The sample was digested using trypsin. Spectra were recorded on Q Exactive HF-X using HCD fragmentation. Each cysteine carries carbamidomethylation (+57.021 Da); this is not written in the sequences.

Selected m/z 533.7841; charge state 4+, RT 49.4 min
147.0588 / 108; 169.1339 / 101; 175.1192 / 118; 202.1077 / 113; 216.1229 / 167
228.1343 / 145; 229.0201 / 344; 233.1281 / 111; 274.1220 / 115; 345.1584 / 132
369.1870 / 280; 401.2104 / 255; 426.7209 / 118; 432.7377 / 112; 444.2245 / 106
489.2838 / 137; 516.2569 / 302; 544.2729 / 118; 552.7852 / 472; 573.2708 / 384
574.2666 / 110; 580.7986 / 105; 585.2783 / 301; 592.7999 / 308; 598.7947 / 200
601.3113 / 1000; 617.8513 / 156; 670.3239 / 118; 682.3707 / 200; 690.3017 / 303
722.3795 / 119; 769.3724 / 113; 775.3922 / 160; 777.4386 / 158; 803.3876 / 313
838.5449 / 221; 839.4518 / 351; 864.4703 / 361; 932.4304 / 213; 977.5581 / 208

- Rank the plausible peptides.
  LCAVEPVESAVLSGGKPGPHK
Probability correct: 0.99

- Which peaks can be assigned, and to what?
  y8 (777.44), y9 (864.47), y9^2 (432.74), y10 (977.56), y10^2 (489.28), y13^2 (617.85), y14^2 (682.37), b2 (274.12), b3 (345.16), b4 (444.22), b5 (573.27), b6 (670.32)

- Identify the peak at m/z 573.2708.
  You are looking at b5 at m/z 573.2708, which corresponds to the first 5 residues (LCAVE), charge 1+.

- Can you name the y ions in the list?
  y8, y9, y10, y13 and y14.